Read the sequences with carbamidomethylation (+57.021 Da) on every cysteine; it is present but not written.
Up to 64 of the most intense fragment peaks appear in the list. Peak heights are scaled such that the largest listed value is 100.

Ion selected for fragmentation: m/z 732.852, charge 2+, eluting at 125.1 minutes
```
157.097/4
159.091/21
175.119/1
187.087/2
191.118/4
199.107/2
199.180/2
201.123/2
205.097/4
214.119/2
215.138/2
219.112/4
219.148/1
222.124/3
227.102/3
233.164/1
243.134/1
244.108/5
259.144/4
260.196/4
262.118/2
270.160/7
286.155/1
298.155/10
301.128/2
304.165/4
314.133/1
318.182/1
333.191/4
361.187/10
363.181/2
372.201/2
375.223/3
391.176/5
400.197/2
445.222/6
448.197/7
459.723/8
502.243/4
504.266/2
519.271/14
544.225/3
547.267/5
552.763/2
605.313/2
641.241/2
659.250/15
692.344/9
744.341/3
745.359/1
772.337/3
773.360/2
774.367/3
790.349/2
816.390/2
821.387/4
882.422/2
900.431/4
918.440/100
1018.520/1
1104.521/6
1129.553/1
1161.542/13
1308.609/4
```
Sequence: GVFGWPESTEDLK - 0.99
PTMs: none | Chemical formula: C67H97N15O22 | Calculated monoisotopic mass: 1463.6933 Da | Bonds covered: 10 of 12 | Species: Aquifex aeolicus | Order not shown by the fragments: G1-V2, L12-K13
Assigned peaks: 260.196 y2, 375.223 y3, 504.266 y4, 605.313 y5, 692.344 y6, 821.387 y7, 918.440 y8, 459.723 y8 2+, 1104.521 y9, 552.763 y9 2+, 1161.542 y10, 1308.609 y11, 157.097 b2, 304.165 b3, 361.187 b4, 547.267 b5, 773.360 b7, 900.431 y8-H2O, 286.155 b3-H2O, 333.191 a4, 519.271 a5, 199.107 internal-PE-CO, 205.097 internal-FG, 227.102 internal-PE, 244.108 internal-GW, 314.133 internal-PES, 391.176 internal-FGW, 544.225 internal-PESTE, 659.250 internal-PESTED, 159.091 Imm-W

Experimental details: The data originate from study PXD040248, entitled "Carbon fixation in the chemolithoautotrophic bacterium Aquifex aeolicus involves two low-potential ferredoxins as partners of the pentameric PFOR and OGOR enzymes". Taxon: Aquifex aeolicus. The digesting enzyme was trypsin. Spectra were acquired by HCD fragmentation; the instrument was Q Exactive.